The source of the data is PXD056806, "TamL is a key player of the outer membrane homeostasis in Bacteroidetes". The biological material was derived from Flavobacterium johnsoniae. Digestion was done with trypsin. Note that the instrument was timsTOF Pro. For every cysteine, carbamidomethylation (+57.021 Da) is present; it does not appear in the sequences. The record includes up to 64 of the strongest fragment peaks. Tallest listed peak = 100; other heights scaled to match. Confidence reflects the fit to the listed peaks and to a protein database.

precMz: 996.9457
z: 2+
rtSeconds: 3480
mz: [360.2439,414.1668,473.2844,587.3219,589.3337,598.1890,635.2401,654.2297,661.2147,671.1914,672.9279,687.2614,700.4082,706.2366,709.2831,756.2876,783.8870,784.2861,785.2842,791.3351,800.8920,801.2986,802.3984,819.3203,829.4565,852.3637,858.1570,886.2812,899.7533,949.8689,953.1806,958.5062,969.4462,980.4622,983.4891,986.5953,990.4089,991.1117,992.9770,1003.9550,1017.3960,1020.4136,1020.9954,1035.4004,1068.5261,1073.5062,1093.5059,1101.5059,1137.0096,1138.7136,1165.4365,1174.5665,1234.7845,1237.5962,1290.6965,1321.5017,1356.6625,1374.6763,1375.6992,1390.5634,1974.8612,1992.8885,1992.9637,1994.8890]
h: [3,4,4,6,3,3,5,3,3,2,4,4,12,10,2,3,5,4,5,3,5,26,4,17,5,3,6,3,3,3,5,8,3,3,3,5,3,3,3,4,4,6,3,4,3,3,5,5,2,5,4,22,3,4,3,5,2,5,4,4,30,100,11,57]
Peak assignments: y4 (473.2844); y5 +N (587.3219); y6 +I (700.4082); y7 +E (829.4565); y8 +E (958.5062); y10 +SE (1174.5665); y12 +SI (1374.6763); b6 (706.2366); b7 +I (819.3203); b9 +SE (1035.4004); y12-H2O (1356.6625); y14-NH3^2 (800.8920); b7-H2O (801.2986); b9-H2O (1017.3960); parent (1992.8885)
Peptide matches:
1) MEDENSISEEEINNALR (0.99)
Modifications: none
Formula: C79H129N23O35S
Error: +1.3 ppm
Bond coverage: 8 of 16
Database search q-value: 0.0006
From protein: Elongation factor G (fusA, A0A1M5L9A9)
Protein's organism: Flavobacterium johnsoniae
Measured neutral mass: 1991.877 Da
Cleavage: one end was not made by the enzyme